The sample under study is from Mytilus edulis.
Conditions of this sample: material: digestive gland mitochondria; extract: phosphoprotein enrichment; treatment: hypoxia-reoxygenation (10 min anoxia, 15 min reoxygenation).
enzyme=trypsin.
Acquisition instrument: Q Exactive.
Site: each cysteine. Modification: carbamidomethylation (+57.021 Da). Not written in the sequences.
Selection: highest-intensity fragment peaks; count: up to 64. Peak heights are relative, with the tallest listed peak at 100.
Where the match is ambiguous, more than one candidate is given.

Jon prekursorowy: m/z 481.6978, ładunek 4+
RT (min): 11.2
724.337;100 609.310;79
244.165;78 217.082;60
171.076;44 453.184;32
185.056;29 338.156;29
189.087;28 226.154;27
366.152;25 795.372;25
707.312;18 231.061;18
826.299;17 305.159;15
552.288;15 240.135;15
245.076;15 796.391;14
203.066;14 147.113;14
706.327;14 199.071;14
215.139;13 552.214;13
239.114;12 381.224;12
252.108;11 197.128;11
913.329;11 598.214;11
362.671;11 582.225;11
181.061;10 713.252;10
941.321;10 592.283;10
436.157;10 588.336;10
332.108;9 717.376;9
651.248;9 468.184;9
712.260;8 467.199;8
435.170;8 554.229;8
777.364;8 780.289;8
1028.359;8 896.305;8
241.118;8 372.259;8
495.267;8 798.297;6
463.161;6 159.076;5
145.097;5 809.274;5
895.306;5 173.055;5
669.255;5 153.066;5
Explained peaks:
147.113 → y(1)
159.076 → SA internal
173.055 → DG internal
189.087 → a(2)
199.071 → b(2)-18
203.066 → DD-28 internal
217.082 → b(2)
226.154 → y(2)-18
231.061 → DD internal
239.114 → TH internal
244.165 → y(2)
245.076 → DE internal
252.108 → HN internal
305.159 → y(6)(2+)
332.108 → b(3)
362.671 → y(7)(2+)
366.152 → HNN internal
381.224 → y(3)
453.184 → HNNS internal
467.199 → THNN internal
468.184 → DTHN internal
495.267 → y(4)
552.288 → y(5)
592.283 → y(6)-17
609.310 → y(6)
706.327 → y(7)-18
707.312 → y(7)-17
724.337 → y(7)
777.364 → y(8)-18
795.372 → y(8)
Proposed peptides:
1) TDDEDTHNNSADGGNHPK (confidence 99%)
Calculated mass: 1922.7627 Da | Backbone bonds with an ion: 10 of 17 | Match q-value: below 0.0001 | Order not fixed by the main ion series: T1-D2, E4-S10